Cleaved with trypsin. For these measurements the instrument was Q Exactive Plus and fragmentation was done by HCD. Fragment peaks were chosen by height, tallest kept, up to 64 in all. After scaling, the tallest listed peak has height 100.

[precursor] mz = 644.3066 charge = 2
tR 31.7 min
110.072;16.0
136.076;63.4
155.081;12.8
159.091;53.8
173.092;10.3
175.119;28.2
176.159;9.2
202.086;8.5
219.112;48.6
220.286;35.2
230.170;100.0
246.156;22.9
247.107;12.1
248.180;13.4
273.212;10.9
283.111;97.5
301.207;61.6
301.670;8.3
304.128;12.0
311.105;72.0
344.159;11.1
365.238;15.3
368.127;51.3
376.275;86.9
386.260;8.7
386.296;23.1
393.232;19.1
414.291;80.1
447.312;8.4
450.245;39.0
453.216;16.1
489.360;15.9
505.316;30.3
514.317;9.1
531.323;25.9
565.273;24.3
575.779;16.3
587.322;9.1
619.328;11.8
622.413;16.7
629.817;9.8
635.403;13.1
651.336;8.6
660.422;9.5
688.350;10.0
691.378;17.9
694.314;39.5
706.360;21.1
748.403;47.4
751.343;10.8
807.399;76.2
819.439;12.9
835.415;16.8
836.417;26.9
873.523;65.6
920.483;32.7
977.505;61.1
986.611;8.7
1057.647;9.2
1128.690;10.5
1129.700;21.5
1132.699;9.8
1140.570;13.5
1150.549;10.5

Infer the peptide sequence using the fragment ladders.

Given a precursor m/z of 644.3066 and a charge of 2+, the neutral mass equals 1286.599 Da.

y ladder from the C-terminus, baseline water + proton = 19.018:
y1 175.119: +156.101 = R
y3 450.245: +275.126 = a gap (could be F + Q, in either order)
y4 565.273: +115.028 = D
y5 694.314: +129.041 = E
y6 807.399: +113.085 = L/I
y7 920.483: +113.084 = L/I
y8 977.505: +57.022 = G
y9 1140.570: +163.065 = Y
From the end of the y ladder to the whole peptide (MH+): 147.04 = M(+15.99)

b ladder (N-terminus first), start = proton (1.007):
b2 311.105: +310.098 = a gap (could be M(+15.99) + Y, in either order)
b3 368.127: +57.022 = G

Reading, N- to C-terminus: M(ox)YGLLED[275.126 Da]R (unresolved stretches are given as masses). L is written for L/I.

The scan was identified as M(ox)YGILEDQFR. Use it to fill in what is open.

275.126: QF, 275.127 by calculation
Its calculated mass is 1286.597 Da, and the precursor gives 1286.599.

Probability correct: 99%
Interpreted peaks:
136.076	Imm-Y
175.119	y1
247.107	b2-CH4SO
283.111	a2
304.128	b3-CH4SO
311.105	b2
368.127	b3
450.245	y3
565.273	y4
694.314	y5
807.399	y6
920.483	y7
977.505	y8
1140.570	y9